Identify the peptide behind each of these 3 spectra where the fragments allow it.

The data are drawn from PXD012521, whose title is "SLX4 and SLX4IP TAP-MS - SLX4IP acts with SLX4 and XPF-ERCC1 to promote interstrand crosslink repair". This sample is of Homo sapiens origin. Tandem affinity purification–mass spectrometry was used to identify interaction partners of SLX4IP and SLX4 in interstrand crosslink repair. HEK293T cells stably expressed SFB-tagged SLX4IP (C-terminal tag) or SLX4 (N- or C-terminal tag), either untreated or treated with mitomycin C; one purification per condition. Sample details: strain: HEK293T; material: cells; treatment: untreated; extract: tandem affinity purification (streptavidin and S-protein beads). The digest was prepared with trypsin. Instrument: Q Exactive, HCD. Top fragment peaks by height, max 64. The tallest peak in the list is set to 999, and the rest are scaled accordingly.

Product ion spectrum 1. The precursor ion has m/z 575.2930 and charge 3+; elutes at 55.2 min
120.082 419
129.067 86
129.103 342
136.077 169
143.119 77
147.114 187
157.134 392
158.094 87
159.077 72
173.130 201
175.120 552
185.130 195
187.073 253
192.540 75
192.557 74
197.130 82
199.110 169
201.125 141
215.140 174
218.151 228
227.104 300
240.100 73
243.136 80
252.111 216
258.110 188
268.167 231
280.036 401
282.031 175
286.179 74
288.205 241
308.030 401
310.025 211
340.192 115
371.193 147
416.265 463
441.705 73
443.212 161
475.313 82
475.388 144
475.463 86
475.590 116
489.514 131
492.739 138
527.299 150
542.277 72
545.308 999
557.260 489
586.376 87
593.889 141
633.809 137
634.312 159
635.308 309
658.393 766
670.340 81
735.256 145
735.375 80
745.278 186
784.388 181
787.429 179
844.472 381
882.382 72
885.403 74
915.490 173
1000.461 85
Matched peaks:
147.114 y1
218.151 y2
185.130 b2
286.179 b3
129.103 y1-H2O
201.125 y2-NH3
268.167 b3-H2O
157.134 a2
120.082 imm F
Sequences that fit: {"ALTVPELTQQM(diox)FDAK": 0.35}

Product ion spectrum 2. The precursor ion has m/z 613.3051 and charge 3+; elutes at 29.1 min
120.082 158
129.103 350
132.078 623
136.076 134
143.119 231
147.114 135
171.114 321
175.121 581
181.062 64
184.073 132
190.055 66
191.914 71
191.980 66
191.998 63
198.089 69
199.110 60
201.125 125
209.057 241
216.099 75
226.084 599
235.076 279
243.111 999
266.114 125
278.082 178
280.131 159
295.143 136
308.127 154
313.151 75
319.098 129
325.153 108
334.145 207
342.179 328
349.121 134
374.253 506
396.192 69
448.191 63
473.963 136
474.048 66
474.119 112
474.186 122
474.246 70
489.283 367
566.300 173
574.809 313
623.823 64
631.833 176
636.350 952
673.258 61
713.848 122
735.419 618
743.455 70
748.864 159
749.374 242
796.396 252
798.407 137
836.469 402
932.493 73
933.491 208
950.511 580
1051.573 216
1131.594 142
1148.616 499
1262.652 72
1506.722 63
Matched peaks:
175.121 y1
374.253 y3
489.283 y4
636.350 y5
735.419 y6
836.469 y7
950.511 y8
1148.616 y10
574.809 y10 2+
1262.652 y11
631.833 y11 2+
748.864 y13 2+
798.407 y14 2+
243.111 b2
342.179 b3
932.493 y8-H2O
933.491 y8-NH3
1131.594 y10-NH3
566.300 y10-NH3 2+
226.084 b2-NH3
325.153 b3-NH3
396.192 b4-NH3
673.258 b6-NH3
143.119 internal-VA-CO
171.114 internal-VA
198.089 internal-TN-H2O
199.110 internal-PT
201.125 internal-TV
216.099 internal-TN
235.076 internal-AM(diox)
278.082 internal-M(diox)N
295.143 internal-NPT-H2O
313.151 internal-NPT
334.145 internal-VAM(diox)
349.121 internal-AM(diox)N
448.191 internal-VAM(diox)N
120.082 imm F
Sequences that fit: {"NQVAM(diox)NPTNTVFDAKR": 0.90}

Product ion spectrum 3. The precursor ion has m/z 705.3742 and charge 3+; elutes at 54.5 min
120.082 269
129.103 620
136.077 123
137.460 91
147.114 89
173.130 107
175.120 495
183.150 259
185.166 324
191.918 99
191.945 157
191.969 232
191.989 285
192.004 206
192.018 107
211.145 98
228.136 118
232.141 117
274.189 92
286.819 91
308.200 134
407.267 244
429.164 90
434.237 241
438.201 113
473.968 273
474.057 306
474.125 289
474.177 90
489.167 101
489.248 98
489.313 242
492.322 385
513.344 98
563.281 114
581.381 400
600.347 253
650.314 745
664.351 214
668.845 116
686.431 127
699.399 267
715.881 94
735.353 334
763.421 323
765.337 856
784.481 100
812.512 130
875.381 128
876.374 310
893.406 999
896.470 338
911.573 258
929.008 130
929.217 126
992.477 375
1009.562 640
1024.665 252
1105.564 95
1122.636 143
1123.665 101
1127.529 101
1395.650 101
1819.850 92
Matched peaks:
175.120 y1
232.141 y2
434.237 y4
563.281 y5
650.314 y6
765.337 y7
893.406 y8
992.477 y9
1105.564 y10
763.421 y14 2+
896.470 b8
1009.562 b9
1122.636 b10
875.381 y8-H2O
876.374 y8-NH3
438.201 y8-H2O 2+
911.573 b9-H3PO4
1024.665 b10-H3PO4
183.150 internal-PL-CO
211.145 internal-PL
228.136 internal-VQ
308.200 internal-PPL
Sequences that fit: {"KPPVS(ph)PPLLLVQDSETTGR": 0.95}